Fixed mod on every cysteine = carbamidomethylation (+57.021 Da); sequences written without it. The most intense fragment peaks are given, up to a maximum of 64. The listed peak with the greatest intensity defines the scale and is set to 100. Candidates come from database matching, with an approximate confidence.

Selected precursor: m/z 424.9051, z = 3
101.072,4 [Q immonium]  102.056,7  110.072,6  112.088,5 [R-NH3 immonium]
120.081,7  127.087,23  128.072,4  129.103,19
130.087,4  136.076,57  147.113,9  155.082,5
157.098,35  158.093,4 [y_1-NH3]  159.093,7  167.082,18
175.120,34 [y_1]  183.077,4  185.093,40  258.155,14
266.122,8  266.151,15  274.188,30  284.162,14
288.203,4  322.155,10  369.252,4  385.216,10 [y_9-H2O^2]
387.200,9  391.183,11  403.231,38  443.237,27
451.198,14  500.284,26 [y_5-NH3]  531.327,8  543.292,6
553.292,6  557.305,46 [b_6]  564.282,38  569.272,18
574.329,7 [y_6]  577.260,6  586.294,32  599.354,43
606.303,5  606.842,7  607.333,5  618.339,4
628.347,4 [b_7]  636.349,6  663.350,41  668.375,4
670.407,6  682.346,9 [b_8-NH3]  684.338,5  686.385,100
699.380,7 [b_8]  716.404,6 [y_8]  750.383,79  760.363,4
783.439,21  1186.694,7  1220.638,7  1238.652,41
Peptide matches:
1) KAQSAAAAGAAISR: 90%
Mods: none
Monoisotopic mass: 1271.6946 Da
Mass error: -0.9 ppm
Cleavages seen: 4 of 13
Taxon: Enterobacter cloacae

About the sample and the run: The sample material stems from Enterobacter cloacae. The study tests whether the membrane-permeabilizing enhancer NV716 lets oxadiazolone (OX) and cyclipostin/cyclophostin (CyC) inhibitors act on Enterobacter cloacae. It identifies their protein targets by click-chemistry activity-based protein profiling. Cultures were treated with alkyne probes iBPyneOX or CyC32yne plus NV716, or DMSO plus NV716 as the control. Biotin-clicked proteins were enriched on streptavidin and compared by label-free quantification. Conditions of this sample: strain: ATCC 23355; material: cell lysate; extract: streptavidin enrichment of click-labelled proteins. The sample was digested using trypsin. Tandem mass spectra were obtained on Q Exactive Plus. The software merged each recognised isotope cluster into one peak at charge 1.